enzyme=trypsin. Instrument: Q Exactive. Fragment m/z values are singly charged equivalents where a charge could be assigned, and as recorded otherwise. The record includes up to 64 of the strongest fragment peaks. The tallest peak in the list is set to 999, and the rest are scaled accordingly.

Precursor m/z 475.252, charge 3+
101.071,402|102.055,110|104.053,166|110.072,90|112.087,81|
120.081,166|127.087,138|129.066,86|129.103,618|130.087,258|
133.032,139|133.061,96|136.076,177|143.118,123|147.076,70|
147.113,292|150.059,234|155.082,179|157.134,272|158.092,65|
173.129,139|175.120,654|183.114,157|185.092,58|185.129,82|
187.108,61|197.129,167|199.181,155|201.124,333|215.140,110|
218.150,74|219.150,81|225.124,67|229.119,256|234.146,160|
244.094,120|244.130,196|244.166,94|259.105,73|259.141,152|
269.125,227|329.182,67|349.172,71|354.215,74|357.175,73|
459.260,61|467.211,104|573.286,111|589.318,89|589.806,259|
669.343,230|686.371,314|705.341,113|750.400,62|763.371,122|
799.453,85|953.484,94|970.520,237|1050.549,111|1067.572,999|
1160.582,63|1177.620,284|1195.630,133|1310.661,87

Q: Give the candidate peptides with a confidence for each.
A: LDQPGNLPGSNRR [high]

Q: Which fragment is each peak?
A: 175.120 [y1], 589.318 [y5], 686.371 [y6], 799.453 [y7], 970.520 [y9], 1067.572 [y10], 1195.630 [y11], 1310.661 [y12], 229.119 [b2], 357.175 [b3], 158.092 [y1-NH3], 669.343 [y6-NH3], 953.484 [y9-NH3], 1050.549 [y10-NH3], 1177.620 [y11-H2O], 589.806 [y11-NH3++], 201.124 [a2], 329.182 [a3], 259.105 [GSN internal], 269.125 [PGN internal], 101.071 [imm. Q], 112.087 [imm. R-NH3]